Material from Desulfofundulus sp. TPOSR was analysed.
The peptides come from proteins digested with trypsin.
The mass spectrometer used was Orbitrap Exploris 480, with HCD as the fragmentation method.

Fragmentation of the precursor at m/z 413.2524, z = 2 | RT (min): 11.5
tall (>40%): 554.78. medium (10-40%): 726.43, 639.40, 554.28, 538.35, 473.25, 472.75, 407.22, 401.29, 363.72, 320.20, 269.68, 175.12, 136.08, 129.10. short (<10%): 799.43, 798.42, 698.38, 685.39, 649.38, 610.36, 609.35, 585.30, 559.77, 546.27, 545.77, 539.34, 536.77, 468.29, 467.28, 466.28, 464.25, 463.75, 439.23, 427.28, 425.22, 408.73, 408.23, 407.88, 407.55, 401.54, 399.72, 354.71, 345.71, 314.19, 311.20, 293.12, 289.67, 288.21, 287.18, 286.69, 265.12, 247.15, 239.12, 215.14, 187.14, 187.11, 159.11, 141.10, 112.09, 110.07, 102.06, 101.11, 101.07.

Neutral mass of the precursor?
824.490 Da, which is the difference m/z − 1.00728 multiplied by 2.

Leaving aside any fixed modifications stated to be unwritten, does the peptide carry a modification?
No, none.

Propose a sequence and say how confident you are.
VSTHILR
Confidence: 99%
Could also be: none

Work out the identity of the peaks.
110.07 H immonium
112.09 R-NH3 immonium
159.11 a2
175.12 y1
187.11 b2
269.68 y4²⁺
288.21 y2
311.20 y5-H2O²⁺
320.20 y5²⁺
354.71 y6-H2O²⁺
363.72 y6²⁺
401.29 y3
425.22 b4
439.23 int STHI
538.35 y4
639.40 y5
726.43 y6

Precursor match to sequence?
Calculation gives m/z 413.2507, hence an error of +4.1 ppm.